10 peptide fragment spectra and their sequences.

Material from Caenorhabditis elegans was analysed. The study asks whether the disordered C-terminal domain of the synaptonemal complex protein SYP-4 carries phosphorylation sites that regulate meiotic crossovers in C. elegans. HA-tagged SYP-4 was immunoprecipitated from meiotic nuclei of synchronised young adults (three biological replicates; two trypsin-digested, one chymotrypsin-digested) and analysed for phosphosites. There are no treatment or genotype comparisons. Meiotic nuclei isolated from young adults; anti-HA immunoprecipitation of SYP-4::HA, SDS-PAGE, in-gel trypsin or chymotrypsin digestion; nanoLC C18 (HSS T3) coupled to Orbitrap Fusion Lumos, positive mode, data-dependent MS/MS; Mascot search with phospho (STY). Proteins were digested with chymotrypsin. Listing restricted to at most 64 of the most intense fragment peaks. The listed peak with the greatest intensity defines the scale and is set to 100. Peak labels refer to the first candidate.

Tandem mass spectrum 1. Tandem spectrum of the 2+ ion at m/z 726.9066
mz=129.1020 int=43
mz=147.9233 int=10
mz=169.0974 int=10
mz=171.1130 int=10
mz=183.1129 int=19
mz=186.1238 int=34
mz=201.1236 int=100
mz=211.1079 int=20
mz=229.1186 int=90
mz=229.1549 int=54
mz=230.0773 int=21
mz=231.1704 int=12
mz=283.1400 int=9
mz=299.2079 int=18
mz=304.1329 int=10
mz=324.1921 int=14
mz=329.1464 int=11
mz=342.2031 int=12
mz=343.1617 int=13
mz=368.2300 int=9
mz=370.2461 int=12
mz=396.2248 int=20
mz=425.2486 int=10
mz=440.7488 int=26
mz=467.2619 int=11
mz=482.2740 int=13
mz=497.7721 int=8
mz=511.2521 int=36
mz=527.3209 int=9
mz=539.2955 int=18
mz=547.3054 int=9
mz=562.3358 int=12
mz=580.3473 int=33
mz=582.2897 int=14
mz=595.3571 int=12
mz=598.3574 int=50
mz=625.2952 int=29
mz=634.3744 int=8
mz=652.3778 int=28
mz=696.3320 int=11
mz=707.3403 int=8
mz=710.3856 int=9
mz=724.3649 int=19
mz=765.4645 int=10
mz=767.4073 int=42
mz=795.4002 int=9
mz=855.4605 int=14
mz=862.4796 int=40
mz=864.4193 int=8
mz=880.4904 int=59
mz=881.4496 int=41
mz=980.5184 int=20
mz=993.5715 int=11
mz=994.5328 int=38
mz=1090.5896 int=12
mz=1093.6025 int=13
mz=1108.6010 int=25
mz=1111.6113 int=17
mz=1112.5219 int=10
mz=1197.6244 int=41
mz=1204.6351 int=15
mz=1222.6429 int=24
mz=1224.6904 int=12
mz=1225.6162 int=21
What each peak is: y2 at 231.1704 | y9 at 855.4605 | y12 at 1111.6113 | y13 at 1224.6904 | b2 at 229.1186 | b3 at 342.2031 | b5 at 527.3209 | b6 at 598.3574 | b10 at 880.4904 | b10 2+ at 440.7488 | b11 at 993.5715 | b12 at 1108.6010 | b13 at 1222.6429 | y12-H2O at 1093.6025 | y12-H2O 2+ at 547.3054 | b2-H2O at 211.1079 | b3-H2O at 324.1921 | b6-H2O at 580.3473 | b10-H2O at 862.4796 | b12-H2O at 1090.5896 | b13-H2O at 1204.6351 | a2 at 201.1236 | internal AP at 169.0974 | internal IG at 171.1130 | internal GK at 186.1238 | internal DN at 230.0773 | internal PAGG at 283.1400 | internal IGK at 299.2079 | internal DNV at 329.1464 | internal IDN at 343.1617 | internal KAPA at 368.2300 | internal IGKA at 370.2461 | internal PAGGI at 396.2248 | internal PAGGID at 511.2521
Candidate sequences:
  EVIGKAPAGGIDNVL [0.99]
Chemical formula: C64H109N17O21
Calculated mass: 1451.7984 Da
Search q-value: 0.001
Taxon: Caenorhabditis elegans
Order taken from the database: E1-V2, G4-K5, P7-G10, V14-L15

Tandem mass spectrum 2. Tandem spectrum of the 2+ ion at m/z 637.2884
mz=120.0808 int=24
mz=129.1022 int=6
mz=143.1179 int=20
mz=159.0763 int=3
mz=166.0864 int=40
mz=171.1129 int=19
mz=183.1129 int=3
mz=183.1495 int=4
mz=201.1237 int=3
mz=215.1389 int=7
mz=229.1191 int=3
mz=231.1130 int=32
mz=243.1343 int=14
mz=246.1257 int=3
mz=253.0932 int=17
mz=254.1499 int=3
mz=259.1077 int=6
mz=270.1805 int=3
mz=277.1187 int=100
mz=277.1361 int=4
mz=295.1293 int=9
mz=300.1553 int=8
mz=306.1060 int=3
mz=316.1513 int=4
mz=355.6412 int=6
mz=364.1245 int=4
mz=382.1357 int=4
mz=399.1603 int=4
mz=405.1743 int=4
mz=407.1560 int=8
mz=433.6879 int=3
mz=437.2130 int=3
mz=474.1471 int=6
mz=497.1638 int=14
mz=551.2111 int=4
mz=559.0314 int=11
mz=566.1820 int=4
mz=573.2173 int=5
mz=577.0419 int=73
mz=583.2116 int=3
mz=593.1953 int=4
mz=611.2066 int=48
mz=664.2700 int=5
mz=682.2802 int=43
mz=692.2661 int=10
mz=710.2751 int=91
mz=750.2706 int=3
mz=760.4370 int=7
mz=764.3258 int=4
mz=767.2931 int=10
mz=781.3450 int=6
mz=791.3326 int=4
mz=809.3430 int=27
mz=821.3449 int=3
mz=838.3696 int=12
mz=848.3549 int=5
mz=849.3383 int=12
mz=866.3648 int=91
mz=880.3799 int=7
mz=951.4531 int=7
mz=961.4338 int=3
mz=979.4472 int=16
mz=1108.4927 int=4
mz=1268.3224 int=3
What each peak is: y1 at 166.0864 | y2 at 295.1293 | b2 at 253.0932 | b3 at 382.1357 | b4 at 497.1638 | b5 at 611.2066 | b5 2+ at 306.1060 | b6 at 710.2751 | b6 2+ at 355.6412 | b7 at 809.3430 | b7 2+ at 405.1743 | b8 at 866.3648 | b8 2+ at 433.6879 | b9 at 979.4472 | b10 at 1108.4927 | y2-H2O at 277.1187 | b3-H2O at 364.1245 | b5-H2O at 593.1953 | b6-H2O at 692.2661 | b7-H2O at 791.3326 | b8-H2O at 848.3549 | b8-NH3 at 849.3383 | b9-H2O at 961.4338 | a5 at 583.2116 | a6 at 682.2802 | a7 at 781.3450 | a8 at 838.3696 | a9 at 951.4531 | internal GI-CO at 143.1179 | internal GI at 171.1129 | internal IE-CO at 215.1389 | internal IE at 243.1343 | internal VGI at 270.1805 | internal GIE at 300.1553 | internal DEDN at 474.1471 | immonium F at 120.0808
Candidate sequences:
  HDEDNVVGIEF [0.99]
Chemical formula: C55H80N14O21
Calculated mass: 1272.5622 Da
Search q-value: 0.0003
Taxon: Caenorhabditis elegans
Order taken from the database: H1-D2

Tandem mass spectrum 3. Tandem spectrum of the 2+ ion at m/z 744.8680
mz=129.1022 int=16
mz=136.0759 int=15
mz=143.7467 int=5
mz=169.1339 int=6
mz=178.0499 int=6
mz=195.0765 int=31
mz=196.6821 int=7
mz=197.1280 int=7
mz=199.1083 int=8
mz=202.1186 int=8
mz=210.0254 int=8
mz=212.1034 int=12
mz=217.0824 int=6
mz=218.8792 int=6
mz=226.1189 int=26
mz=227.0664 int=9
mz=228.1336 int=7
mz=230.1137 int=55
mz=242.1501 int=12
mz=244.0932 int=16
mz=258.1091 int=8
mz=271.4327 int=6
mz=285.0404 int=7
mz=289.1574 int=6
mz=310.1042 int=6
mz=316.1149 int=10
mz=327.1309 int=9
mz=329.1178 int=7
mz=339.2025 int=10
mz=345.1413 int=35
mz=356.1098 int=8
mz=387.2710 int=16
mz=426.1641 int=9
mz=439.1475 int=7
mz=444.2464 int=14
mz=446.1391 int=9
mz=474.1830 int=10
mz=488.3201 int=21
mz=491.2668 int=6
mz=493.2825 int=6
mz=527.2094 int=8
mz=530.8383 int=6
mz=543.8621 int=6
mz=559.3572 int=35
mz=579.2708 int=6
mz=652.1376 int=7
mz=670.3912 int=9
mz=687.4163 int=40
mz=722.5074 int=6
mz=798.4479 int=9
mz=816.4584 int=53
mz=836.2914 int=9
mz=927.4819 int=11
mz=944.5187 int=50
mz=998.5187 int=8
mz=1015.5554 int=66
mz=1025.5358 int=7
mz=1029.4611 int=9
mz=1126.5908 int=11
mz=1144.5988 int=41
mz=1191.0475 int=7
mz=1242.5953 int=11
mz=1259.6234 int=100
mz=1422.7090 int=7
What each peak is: y3 at 387.2710 | y4 at 488.3201 | y5 at 559.3572 | y6 at 687.4163 | y7 at 816.4584 | y8 at 944.5187 | y9 at 1015.5554 | y10 at 1144.5988 | y11 at 1259.6234 | b2 at 230.1137 | b3 at 345.1413 | b4 at 474.1830 | y6-NH3 at 670.3912 | y7-H2O at 798.4479 | y10-H2O at 1126.5908 | y11-NH3 at 1242.5953 | b2-H2O at 212.1034 | b3-H2O at 327.1309 | b5-H2O at 527.2094 | a2 at 202.1186 | internal QD at 244.0932 | internal QE at 258.1091 | internal DEA at 316.1149
Candidate sequences:
  TQDEAQEQATRVL [0.99]
Chemical formula: C60H101N19O25
Calculated mass: 1487.7216 Da
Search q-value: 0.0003
Taxon: Caenorhabditis elegans
Order taken from the database: T1-Q2, R11-L13

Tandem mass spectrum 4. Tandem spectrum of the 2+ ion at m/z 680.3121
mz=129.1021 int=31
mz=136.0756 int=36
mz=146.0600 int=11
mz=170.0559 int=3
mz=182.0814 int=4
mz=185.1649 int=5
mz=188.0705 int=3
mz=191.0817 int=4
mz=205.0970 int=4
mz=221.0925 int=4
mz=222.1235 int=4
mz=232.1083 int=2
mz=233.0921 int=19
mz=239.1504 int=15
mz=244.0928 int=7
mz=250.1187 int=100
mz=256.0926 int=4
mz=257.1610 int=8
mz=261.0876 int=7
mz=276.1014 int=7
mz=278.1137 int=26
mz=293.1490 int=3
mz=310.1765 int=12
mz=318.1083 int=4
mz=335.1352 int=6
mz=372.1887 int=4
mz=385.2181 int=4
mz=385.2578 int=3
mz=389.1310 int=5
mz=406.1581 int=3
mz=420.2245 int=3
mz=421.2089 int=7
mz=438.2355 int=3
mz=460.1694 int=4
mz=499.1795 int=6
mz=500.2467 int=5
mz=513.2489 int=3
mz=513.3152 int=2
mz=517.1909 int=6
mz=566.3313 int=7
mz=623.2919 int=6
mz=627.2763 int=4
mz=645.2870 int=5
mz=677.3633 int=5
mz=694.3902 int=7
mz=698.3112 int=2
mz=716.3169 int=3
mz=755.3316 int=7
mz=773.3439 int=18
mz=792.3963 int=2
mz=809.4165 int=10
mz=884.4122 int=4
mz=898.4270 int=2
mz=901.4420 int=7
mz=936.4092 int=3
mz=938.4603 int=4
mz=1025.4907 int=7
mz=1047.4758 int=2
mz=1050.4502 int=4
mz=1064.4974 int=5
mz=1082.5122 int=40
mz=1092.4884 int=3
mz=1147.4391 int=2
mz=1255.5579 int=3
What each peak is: y1 at 182.0814 | y2 at 310.1765 | y3 at 438.2355 | y4 at 566.3313 | y5 at 694.3902 | y6 at 809.4165 | y7 at 938.4603 | y8 at 1025.4907 | y8 2+ at 513.2489 | y9 at 1082.5122 | y10 2+ at 623.2919 | b2 at 278.1137 | b3 at 335.1352 | b9 at 1050.4502 | y2-NH3 at 293.1490 | y3-H2O at 420.2245 | y3-NH3 at 421.2089 | y5-NH3 at 677.3633 | y6-NH3 at 792.3963 | y9-H2O at 1064.4974 | b2-NH3 at 261.0876 | b3-NH3 at 318.1083 | a2 at 250.1187 | internal YG at 221.0925 | internal DQ at 244.0928 | internal QK at 257.1610 | internal DQK at 372.1887 | internal QKQ at 385.2181 | internal KQK at 385.2578 | internal GSED at 389.1310 | internal SEDQ at 460.1694 | internal DQKQ at 500.2467 | internal QKQK at 513.3152 | immonium Y at 136.0756
Candidate sequences:
  NYGSEDQKQKY [0.99]
Chemical formula: C58H86N16O22
Calculated mass: 1358.6103 Da
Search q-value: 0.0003
Taxon: Caenorhabditis elegans
Order taken from the database: none

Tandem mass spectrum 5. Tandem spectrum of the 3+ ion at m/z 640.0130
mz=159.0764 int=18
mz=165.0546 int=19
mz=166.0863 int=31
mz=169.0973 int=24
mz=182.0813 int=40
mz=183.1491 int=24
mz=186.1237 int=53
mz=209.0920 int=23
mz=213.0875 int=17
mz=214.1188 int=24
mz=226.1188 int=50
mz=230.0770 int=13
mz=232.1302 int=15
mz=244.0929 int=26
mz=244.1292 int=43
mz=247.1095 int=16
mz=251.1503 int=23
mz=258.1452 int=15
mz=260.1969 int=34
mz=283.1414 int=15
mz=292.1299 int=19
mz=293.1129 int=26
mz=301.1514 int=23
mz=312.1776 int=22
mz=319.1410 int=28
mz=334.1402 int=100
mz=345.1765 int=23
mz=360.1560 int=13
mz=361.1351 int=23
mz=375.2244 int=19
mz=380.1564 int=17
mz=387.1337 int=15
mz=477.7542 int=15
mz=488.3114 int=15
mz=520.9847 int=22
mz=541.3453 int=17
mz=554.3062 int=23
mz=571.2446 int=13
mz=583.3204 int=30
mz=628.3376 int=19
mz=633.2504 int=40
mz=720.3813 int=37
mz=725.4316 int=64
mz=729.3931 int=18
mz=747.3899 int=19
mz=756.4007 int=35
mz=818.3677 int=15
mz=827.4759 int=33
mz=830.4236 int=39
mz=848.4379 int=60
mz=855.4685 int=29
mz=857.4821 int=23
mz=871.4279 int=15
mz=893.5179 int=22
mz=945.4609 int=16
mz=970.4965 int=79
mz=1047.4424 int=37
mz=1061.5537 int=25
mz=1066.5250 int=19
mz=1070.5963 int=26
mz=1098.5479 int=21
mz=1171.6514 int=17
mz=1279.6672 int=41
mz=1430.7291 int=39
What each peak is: y2 at 260.1969 | y3 at 375.2244 | y4 at 488.3114 | y7 at 747.3899 | y8 at 848.4379 | y10 at 1061.5537 | b2 at 186.1237 | b3 at 301.1514 | b9 at 857.4821 | b11 at 1070.5963 | b12 at 1171.6514 | b15 at 1430.7291 | y8-H2O at 830.4236 | b2-NH3 at 169.0973 | b3-H2O at 283.1414 | b10-NH3 2+ at 477.7542 | internal VTG at 258.1452 | internal VTGS at 345.1765 | internal TGSD at 361.1351
Candidate sequences:
  KGDKGGKSVNVTGSDIDKL [0.90]
Chemical formula: C80H140N24O30
Calculated mass: 1917.0167 Da
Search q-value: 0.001
Taxon: Caenorhabditis elegans
Order taken from the database: K1-G2, K4-V9, N10-V11, G13-D15, K18-L19

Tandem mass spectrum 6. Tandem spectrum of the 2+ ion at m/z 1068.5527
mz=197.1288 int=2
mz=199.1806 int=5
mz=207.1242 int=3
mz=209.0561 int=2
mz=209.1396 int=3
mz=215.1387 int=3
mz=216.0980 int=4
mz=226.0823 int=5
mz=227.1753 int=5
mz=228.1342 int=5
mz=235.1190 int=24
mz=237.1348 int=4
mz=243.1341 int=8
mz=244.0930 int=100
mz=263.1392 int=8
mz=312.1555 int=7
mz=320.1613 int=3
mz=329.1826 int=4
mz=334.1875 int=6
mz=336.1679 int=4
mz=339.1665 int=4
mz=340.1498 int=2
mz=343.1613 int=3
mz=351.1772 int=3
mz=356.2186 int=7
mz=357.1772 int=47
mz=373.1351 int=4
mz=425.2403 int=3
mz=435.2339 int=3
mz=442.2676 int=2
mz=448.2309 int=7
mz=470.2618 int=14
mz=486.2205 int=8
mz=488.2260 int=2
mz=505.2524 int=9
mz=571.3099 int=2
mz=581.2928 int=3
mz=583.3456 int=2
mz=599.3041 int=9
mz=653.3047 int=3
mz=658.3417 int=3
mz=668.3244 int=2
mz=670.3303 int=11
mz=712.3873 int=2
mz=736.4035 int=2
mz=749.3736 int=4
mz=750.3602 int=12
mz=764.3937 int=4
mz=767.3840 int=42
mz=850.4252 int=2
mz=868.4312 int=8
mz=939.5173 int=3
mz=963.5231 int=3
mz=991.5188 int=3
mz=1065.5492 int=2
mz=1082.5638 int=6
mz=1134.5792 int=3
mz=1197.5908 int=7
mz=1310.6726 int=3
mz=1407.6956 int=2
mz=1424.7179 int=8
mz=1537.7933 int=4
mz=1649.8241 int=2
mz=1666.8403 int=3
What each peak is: y2 at 263.1392 | y3 at 320.1613 | y6 at 670.3303 | y7 at 767.3840 | y8 at 868.4312 | y10 at 1082.5638 | y11 at 1197.5908 | y12 at 1310.6726 | y13 at 1424.7179 | y14 at 1537.7933 | y15 at 1666.8403 | b2 at 244.0930 | b3 at 357.1772 | b4 at 470.2618 | b5 at 599.3041 | b6 at 712.3873 | b8 at 939.5173 | y6-NH3 at 653.3047 | y7-NH3 at 750.3602 | y8-H2O at 850.4252 | y13-NH3 at 1407.6956 | y15-NH3 at 1649.8241 | b2-H2O at 226.0823 | b3-H2O at 339.1665 | b3-NH3 at 340.1498 | b5-H2O at 581.2928 | a2 at 216.0980 | a3 at 329.1826 | a4 at 442.2676 | a5 at 571.3099 | internal TL-H2O at 197.1288 | internal II-CO at 199.1806 | internal PH-CO at 207.1242 | internal HV-CO at 209.1396 | internal TL at 215.1387 | internal II at 227.1753 | internal IN at 228.1342 | internal PH at 235.1190 | internal HV at 237.1348 | internal IE at 243.1341 | internal PHV at 334.1875 | internal TPH at 336.1679 | internal NLD at 343.1613 | internal HVN at 351.1772 | internal IIE at 356.2186 | internal TPHV at 435.2339 | internal PHVN at 448.2309 | internal PHVNG at 505.2524
Candidate sequences:
  DQIIEINLDTLTPHVNGPF [0.99]
Chemical formula: C96H150N24O31
Calculated mass: 2135.0899 Da
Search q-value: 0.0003
Taxon: Caenorhabditis elegans
Order taken from the database: D1-Q2, T10-L11, H14-N16, P18-F19

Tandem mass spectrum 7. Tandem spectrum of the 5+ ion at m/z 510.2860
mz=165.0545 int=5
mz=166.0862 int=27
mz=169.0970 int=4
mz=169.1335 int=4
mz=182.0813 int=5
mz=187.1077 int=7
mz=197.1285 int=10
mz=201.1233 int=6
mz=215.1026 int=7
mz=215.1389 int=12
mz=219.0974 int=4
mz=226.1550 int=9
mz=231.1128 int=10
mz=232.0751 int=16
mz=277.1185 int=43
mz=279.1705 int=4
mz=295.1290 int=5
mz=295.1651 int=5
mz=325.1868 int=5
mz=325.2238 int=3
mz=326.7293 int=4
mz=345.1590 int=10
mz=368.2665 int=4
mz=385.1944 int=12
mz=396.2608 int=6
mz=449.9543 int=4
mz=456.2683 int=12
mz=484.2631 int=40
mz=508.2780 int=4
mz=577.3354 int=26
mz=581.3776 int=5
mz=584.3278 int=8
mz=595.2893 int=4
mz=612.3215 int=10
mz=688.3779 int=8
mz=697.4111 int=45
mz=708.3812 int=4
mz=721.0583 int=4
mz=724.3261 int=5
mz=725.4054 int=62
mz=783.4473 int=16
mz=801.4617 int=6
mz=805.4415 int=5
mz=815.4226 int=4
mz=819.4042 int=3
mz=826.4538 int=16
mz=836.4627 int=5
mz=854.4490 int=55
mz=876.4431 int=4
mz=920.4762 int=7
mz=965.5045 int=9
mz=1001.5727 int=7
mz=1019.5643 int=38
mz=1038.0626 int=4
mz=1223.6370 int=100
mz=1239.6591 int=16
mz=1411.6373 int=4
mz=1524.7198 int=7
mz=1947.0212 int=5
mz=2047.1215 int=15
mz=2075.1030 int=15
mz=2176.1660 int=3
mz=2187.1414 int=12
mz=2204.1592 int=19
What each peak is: b2 at 226.1550 | b3 at 325.2238 | b5 at 581.3776 | b11 at 1239.6591 | b18 at 2075.1030 | b18 2+ at 1038.0626 | b19 at 2204.1592 | b19-NH3 at 2187.1414 | a18 at 2047.1215 | a19 at 2176.1660
Candidate sequences:
  KPVQKVLEDSDLKKDDVHEIVL [0.90]
Chemical formula: C113H191N29O37
Calculated mass: 2546.3956 Da
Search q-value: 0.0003
Taxon: Caenorhabditis elegans
Order taken from the database: K1-P2, Q4-K5, V6-D11, L12-H18, I20-L22

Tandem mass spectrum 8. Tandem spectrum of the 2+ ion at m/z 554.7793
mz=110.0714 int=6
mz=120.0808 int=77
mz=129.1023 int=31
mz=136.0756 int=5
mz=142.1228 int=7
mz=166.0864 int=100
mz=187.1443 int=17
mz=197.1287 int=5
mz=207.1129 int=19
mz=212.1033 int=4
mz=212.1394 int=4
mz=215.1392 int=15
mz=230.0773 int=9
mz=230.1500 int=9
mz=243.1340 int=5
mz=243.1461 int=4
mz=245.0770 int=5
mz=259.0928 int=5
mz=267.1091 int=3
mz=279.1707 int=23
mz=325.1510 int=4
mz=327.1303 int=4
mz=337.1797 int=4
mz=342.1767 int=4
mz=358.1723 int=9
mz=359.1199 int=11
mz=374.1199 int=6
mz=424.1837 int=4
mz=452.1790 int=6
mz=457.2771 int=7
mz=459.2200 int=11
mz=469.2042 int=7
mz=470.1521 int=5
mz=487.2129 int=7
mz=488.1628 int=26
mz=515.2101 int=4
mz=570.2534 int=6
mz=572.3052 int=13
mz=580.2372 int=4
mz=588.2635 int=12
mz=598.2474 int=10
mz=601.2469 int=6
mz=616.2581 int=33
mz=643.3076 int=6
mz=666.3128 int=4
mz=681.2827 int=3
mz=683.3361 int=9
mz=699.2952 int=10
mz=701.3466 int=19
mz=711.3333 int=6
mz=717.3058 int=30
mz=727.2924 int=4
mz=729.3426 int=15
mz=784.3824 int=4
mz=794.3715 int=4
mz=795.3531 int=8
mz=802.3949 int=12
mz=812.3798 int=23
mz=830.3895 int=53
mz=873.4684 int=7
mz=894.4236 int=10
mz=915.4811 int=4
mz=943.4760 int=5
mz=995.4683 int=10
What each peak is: y1 at 166.0864 | y2 at 279.1707 | y7 at 894.4236 | y8 at 995.4683 | b2 at 215.1392 | b4 at 457.2771 | b5 at 572.3052 | b6 at 701.3466 | b7 at 830.3895 | b8 at 943.4760 | b2-H2O at 197.1287 | b6-H2O at 683.3361 | b7-H2O at 812.3798 | a2 at 187.1443 | a7 at 802.3949 | a8 at 915.4811 | internal TK-H2O at 212.1394 | internal ND at 230.0773 | internal TK at 230.1500 | internal EL at 243.1340 | internal KN at 243.1461 | internal DE at 245.0770 | internal EE at 259.0928 | internal KND at 358.1723 | internal NDE at 359.1199 | internal DEE at 374.1199 | internal TKND at 459.2200 | internal KNDE at 487.2129 | internal NDEE at 488.1628 | immonium F at 120.0808
Candidate sequences:
  ITKNDEELF [0.99]
Chemical formula: C49H77N11O18
Calculated mass: 1107.5448 Da
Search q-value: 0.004
Taxon: Caenorhabditis elegans
Order taken from the database: K3-N4

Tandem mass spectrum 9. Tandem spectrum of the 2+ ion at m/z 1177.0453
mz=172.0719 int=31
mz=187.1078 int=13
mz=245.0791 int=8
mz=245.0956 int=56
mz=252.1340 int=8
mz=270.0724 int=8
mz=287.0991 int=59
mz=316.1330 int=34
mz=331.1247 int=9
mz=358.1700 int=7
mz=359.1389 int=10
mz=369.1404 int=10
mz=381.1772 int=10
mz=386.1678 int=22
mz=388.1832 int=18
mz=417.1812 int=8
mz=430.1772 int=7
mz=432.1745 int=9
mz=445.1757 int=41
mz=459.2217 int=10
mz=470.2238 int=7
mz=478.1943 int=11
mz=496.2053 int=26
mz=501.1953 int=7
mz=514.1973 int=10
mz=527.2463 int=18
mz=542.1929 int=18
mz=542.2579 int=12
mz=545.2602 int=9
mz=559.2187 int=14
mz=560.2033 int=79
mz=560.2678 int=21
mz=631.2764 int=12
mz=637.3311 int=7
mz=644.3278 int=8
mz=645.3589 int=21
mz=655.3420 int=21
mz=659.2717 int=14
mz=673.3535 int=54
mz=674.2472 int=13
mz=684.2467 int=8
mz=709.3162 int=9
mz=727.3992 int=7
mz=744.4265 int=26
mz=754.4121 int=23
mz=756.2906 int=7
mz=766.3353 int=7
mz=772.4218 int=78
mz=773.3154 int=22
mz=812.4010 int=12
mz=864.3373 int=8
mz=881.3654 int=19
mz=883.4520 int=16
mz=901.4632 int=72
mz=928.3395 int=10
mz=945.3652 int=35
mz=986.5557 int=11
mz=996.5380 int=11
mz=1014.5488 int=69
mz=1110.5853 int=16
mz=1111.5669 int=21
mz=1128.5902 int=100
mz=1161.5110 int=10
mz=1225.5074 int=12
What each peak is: y11 at 1225.5074 | b4 at 388.1832 | b5 at 459.2217 | b6 at 560.2678 | b7 at 673.3535 | b8 at 772.4218 | b9 at 901.4632 | b10 at 1014.5488 | b11 at 1128.5902 | y11-CH4SO at 1161.5110 | b6-H2O at 542.2579 | b7-H2O at 655.3420 | b8-H2O at 754.4121 | b9-H2O at 883.4520 | b10-H2O at 996.5380 | b11-H2O at 1110.5853 | b11-NH3 at 1111.5669 | a7 at 645.3589 | a8 at 744.4265 | a10 at 986.5557 | internal NG at 172.0719 | internal ED at 245.0791 | internal PM[Oxidation] at 245.0956 | internal NGD at 287.0991 | internal PM[Oxidation]A at 316.1330 | internal GSDA at 331.1247 | internal NPM[Oxidation] at 359.1389 | internal DVNG at 386.1678 | internal NPM[Oxidation]A at 430.1772 | internal PM[Oxidation]AE at 445.1757 | internal PM[Oxidation]AED at 560.2033 | internal PM[Oxidation]AEDV at 659.2717
Candidate sequences:
  KGSDATLVEINPM[Oxidation]AEDVNGDVY [0.90]
Chemical formula: C99H157N25O39S
Calculated mass: 2352.0791 Da
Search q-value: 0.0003
Taxon: Caenorhabditis elegans
Order taken from the database: K1-D4, P12-Y22

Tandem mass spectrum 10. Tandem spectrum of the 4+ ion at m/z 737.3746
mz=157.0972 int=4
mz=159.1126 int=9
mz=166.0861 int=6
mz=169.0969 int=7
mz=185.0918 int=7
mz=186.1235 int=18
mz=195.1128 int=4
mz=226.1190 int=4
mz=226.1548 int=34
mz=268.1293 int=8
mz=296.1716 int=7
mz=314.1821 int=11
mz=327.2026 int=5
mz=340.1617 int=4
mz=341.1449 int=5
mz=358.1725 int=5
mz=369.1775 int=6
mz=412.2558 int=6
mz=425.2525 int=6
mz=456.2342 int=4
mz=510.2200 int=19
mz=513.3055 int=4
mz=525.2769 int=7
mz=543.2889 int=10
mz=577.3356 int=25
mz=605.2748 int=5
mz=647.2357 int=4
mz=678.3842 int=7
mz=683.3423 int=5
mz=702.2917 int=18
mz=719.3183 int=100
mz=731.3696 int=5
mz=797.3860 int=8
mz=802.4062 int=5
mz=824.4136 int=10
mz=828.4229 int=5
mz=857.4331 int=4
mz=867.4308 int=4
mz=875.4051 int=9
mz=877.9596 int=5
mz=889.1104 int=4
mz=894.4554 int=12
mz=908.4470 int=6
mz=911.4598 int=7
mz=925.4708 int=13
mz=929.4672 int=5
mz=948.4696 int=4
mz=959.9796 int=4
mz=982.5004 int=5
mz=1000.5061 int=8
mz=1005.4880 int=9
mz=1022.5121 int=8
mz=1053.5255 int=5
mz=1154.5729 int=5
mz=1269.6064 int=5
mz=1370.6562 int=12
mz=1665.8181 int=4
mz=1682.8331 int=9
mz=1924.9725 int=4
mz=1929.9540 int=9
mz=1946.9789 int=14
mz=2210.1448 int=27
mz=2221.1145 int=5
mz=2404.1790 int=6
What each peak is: y1 at 166.0861 | y5 at 577.3356 | y6 at 678.3842 | y8 at 894.4554 | y9 at 1022.5121 | y16 2+ at 925.4708 | y17 at 1946.9789 | y22 at 2404.1790 | b2 at 186.1235 | b3 at 314.1821 | b5 at 543.2889 | b8 at 828.4229 | b9 at 929.4672 | b10 at 1000.5061 | b16 at 1682.8331 | b18 at 1924.9725 | y9-NH3 at 1005.4880 | y17-NH3 at 1929.9540 | b2-NH3 at 169.0969 | b3-H2O at 296.1716 | b5-H2O at 525.2769 | b9-H2O at 911.4598 | b9-H2O 2+ at 456.2342 | b10-H2O at 982.5004 | b16-NH3 at 1665.8181 | internal TPK at 327.2026 | internal QQT-H2O at 340.1617 | internal QQT at 358.1725 | internal PKSV at 412.2558 | internal PAKQ at 425.2525
Candidate sequences:
  GKQQTPSTTAPAKQEENKQSETPKSVF [0.99]
Chemical formula: C125H204N36O46
Calculated mass: 2945.4730 Da
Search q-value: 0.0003
Taxon: Caenorhabditis elegans
Order taken from the database: G1-K2, Q4-T5, P6-T8, A12-E16, N17-K18, S20-E21, P23-V26